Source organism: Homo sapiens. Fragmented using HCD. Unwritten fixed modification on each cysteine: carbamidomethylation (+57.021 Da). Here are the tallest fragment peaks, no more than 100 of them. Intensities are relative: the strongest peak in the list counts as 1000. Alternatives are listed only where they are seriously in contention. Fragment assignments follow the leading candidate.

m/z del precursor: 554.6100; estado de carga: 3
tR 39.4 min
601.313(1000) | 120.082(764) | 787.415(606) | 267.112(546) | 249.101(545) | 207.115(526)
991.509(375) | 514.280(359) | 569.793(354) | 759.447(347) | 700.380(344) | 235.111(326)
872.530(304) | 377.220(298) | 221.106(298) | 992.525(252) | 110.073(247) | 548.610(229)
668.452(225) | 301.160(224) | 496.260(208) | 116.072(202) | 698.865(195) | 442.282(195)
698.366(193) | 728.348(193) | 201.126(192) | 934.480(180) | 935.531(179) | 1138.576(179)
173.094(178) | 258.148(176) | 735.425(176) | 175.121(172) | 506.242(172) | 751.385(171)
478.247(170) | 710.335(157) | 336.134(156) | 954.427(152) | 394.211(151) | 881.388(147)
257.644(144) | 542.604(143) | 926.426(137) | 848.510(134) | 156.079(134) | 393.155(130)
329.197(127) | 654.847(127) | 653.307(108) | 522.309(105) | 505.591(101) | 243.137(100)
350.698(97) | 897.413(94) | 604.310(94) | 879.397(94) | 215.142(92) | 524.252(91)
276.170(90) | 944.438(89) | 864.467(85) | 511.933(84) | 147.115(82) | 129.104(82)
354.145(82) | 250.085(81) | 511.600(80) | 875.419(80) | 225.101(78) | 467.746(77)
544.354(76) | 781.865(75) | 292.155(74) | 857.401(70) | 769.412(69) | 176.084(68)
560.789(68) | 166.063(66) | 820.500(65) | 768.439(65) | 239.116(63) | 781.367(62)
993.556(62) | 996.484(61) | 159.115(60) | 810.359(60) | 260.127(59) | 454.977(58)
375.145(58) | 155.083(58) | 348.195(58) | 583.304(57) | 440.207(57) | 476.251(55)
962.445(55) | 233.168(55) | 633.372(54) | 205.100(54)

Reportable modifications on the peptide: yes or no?
No, nothing to report.

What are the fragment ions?
y1 175.121, y2 276.170, y3 377.220, y4 514.280, y4^2 257.644, y5 601.313, y5^2 301.160, y6 700.380, y6^2 350.698, y7 787.415, y7^2 394.211, y8 934.480, y8^2 467.746, y9 991.509, y9^2 496.260, y10 1138.576, y10^2 569.793, y12^2 654.847, y13^2 698.366, y14^3 511.600, b2 267.112, b3 354.145, b5 524.252, b7 728.348, b8 875.419, b9 962.445, y5-18 583.304, y5-18^2 292.155, y7-18 769.412, y10-18^2 560.789, b2-18 249.101, b3-18 336.134, b4-18 393.155, b5-18 506.242, b6-18 653.307, b7-18 710.335, b8-18 857.401, b9-18 944.438, a2 239.116, parent-18^3 548.610, int. FG 205.100, int. FS-28 207.115, int. HS 225.101, int. FS 235.111, int. SGI 258.148, immonium H 110.073, immonium F 120.082, y14^3+i 511.933, y13^2+i 698.865

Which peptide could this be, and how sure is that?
{"EHSGIFGFSVSHTTR": "confident"}